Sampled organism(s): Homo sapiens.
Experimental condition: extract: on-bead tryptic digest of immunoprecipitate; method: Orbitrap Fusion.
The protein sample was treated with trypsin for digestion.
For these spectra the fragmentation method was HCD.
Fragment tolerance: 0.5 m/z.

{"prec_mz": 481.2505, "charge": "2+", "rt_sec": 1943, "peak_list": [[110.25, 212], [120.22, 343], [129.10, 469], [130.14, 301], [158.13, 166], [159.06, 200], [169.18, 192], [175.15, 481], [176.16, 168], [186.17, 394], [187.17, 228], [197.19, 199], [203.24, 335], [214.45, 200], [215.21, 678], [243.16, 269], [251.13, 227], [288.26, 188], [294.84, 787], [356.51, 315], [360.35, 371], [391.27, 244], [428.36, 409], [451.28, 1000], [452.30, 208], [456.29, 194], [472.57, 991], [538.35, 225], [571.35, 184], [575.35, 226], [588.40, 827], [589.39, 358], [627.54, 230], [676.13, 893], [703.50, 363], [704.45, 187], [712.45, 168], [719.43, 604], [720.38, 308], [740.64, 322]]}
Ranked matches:
* ELMHYLR: 0.99
Chemical formula: C43H68N12O11S; Calculated mass: 960.4851 Da; Error: +1.4 ppm; Intensity explained: 51%; Bond coverage: 5 of 6; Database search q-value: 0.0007
Peaks accounted for: 158.13 -> y1-NH3, 175.15 -> y1, 215.21 -> a2, 243.16 -> b2, 288.26 -> y2, 294.84 -> y4++, 360.35 -> y5++, 451.28 -> y3, 452.30 -> y3 iso1, 472.57 -> precursor-H2O++, 571.35 -> y4-NH3, 588.40 -> y4, 589.39 -> y4 iso1, 719.43 -> y5, 720.38 -> y5 iso1